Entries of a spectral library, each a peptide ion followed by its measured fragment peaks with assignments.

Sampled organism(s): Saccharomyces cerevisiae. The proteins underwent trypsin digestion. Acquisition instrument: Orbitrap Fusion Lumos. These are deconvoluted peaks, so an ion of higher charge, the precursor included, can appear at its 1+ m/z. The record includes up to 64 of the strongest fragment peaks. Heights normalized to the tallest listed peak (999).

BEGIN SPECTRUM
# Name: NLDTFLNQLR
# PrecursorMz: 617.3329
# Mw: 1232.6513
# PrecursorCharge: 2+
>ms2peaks
183.113 : 54
183.149 : 177
185.165 : 83
187.144 : 57
197.128 : 82
199.181 : 90
200.140 : 415 <a2>
201.123 : 126
211.144 : 220
212.104 : 54
215.139 : 426
216.098 : 54
218.150 : 178
219.150 : 105
226.119 : 130
228.134 : 172 <b2>
233.129 : 359
243.134 : 435
247.144 : 61
258.145 : 102
261.124 : 232
275.103 : 55
276.156 : 119
322.156 : 81
331.234 : 112
343.161 : 129 <b3>
350.152 : 75
355.164 : 78
356.219 : 54
360.156 : 154
374.209 : 60
430.173 : 98
430.302 : 81
443.179 : 88
447.203 : 62
459.230 : 69
528.247 : 54
530.309 : 119 <y4>
545.330 : 64
584.833 : 59
600.256 : 81
602.281 : 70
643.392 : 198 <y5>
673.389 : 200
690.293 : 125
748.389 : 492
765.414 : 71
789.356 : 73
790.458 : 186 <y6>
803.358 : 186
859.469 : 919
877.436 : 67
891.505 : 448 <y7>
902.442 : 166
941.454 : 175
943.547 : 69
988.537 : 58
990.516 : 245
1006.534 : 956 <y8>
1008.503 : 59
1022.531 : 696
1119.585 : 999
1129.602 : 124
1547.767 : 230
END SPECTRUM
How sure: almost certain

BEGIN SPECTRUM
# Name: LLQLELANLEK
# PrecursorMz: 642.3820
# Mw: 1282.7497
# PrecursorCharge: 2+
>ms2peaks
183.149 : 55
185.128 : 43 <int. LA>
196.145 : 34
197.128 : 125
199.171 : 42
199.180 : 710 <a2>
201.123 : 60
214.155 : 70 <int. LQ-CO>
225.123 : 61 <int. LE-H2O>
227.103 : 35
227.175 : 284 <b2>
227.188 : 41
228.134 : 59 <int. NL>
235.144 : 51
240.134 : 46
242.150 : 233 <int. LQ>
243.133 : 53 <int. LE>
244.108 : 50
258.145 : 94 <y2-H2O>
276.155 : 95 <y2>
299.171 : 42 <int. LAN>
325.699 : 36
354.167 : 83
355.235 : 364 <b3>
356.218 : 72 <int. LEL>
371.194 : 44 <int. QLE>
389.241 : 72 <y3>
407.251 : 45
428.214 : 40 <int. ELAN>
466.267 : 40
467.251 : 66
468.319 : 35 <b4>
484.277 : 40 <int. LQLE>
486.255 : 45 <y4-NH3>
503.283 : 240 <y4>
520.252 : 35
523.287 : 42
529.299 : 61 <y9++>
538.288 : 54
541.298 : 82
549.801 : 50
574.320 : 349 <y5>
597.367 : 34 <b5>
653.314 : 38
687.405 : 447 <y6>
765.412 : 53
771.440 : 35
798.438 : 90 <y7-H2O>
816.447 : 714 <y7>
816.530 : 43
893.479 : 47
894.488 : 54
898.546 : 95
912.508 : 37 <y8-NH3>
914.470 : 60
929.532 : 999 <y8>
929.637 : 53
957.538 : 48
1022.538 : 42
1039.580 : 659 <y9-H2O>
1040.564 : 409 <y9-NH3>
1057.591 : 694 <y9>
1170.673 : 105 <y10>
1283.694 : 168
END SPECTRUM
How sure: almost certain

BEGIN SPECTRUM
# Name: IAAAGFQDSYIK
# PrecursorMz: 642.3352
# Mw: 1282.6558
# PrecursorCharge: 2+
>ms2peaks
185.129 : 567 <b2>
187.144 : 31
200.103 : 40 <int. AAG>
201.124 : 26
205.097 : 24 <int. GF>
211.145 : 61
214.119 : 48 <int. AAA>
233.165 : 40
244.093 : 31 <int. QD>
256.166 : 342 <b3>
260.197 : 53 <y2>
261.160 : 20
268.167 : 21
271.141 : 42 <int. AAAG>
276.135 : 27 <int. FQ>
299.209 : 57 <a4>
313.188 : 24
319.177 : 33
327.203 : 36 <b4>
333.157 : 20 <int. GFQ>
347.173 : 25 <int. AAGF>
348.120 : 19
356.230 : 22
390.214 : 19
391.163 : 19 <int. FQD>
423.261 : 58 <y3>
425.252 : 37
448.184 : 29 <int. GFQD>
450.728 : 24 <y7++>
510.293 : 182 <y4>
514.757 : 32 <y9++>
519.221 : 19
519.749 : 21
535.217 : 19
607.215 : 30
624.242 : 24
625.321 : 156 <y5>
680.268 : 28
698.280 : 39
735.362 : 29 <y6-H2O>
736.353 : 84 <y6-NH3>
751.307 : 20
753.380 : 283 <y6>
755.479 : 62
762.345 : 22
769.318 : 23
811.363 : 38
822.344 : 30
840.354 : 29
848.425 : 26
882.401 : 32
900.448 : 249 <y7>
923.460 : 33
939.459 : 20 <y8-H2O>
940.445 : 20 <y8-NH3>
953.439 : 26
957.469 : 999 <y8>
1022.534 : 70
1028.506 : 588 <y9>
1081.532 : 26 <y10-H2O>
1086.514 : 23
1099.544 : 858 <y10>
1170.581 : 469 <y11>
1810.809 : 38
END SPECTRUM
How sure: almost certain

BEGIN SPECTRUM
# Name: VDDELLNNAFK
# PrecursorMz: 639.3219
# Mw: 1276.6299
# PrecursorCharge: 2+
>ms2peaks
185.165 : 75
187.108 : 279 <a2>
199.108 : 51
201.123 : 344
213.160 : 115
215.103 : 332 <b2>
215.139 : 49 <int. EL-CO>
217.082 : 75 <int. DE-CO>
228.134 : 63 <int. LN>
229.093 : 63 <int. NN>
231.061 : 80 <int. DD>
237.123 : 88
243.134 : 60 <int. EL>
245.077 : 201 <int. DE>
248.161 : 54
274.188 : 107
294.182 : 192 <y2>
298.137 : 53
300.130 : 123 <int. NNA>
300.192 : 51
322.188 : 44
330.130 : 334 <b3>
343.162 : 58
358.161 : 116 <int. DEL>
360.104 : 205 <int. DDE>
365.219 : 86 <y3>
404.251 : 48
411.221 : 58
413.215 : 62 <int. LNNA>
431.178 : 81 <a4>
441.163 : 51 <b4-H2O>
455.178 : 44
459.173 : 156 <b4>
462.236 : 53 <y4-NH3>
473.189 : 181 <int. DDEL>
479.262 : 193 <y4>
505.298 : 165
527.241 : 72
544.262 : 62 <a5>
572.258 : 44 <b5>
576.280 : 102 <y5-NH3>
593.306 : 565 <y5>
618.383 : 116
663.344 : 89
678.357 : 44
706.390 : 999 <y6>
717.364 : 81
749.424 : 89
802.411 : 57
815.419 : 59
819.474 : 615 <y7>
833.457 : 62
864.451 : 268
903.506 : 49
930.506 : 63 <y8-H2O>
948.517 : 246 <y8>
953.441 : 44
979.479 : 498
1046.518 : 76 <y9-NH3>
1063.545 : 764 <y9>
1078.548 : 290
1161.556 : 76
1178.571 : 603 <y10>
1985.993 : 56
END SPECTRUM
How sure: almost certain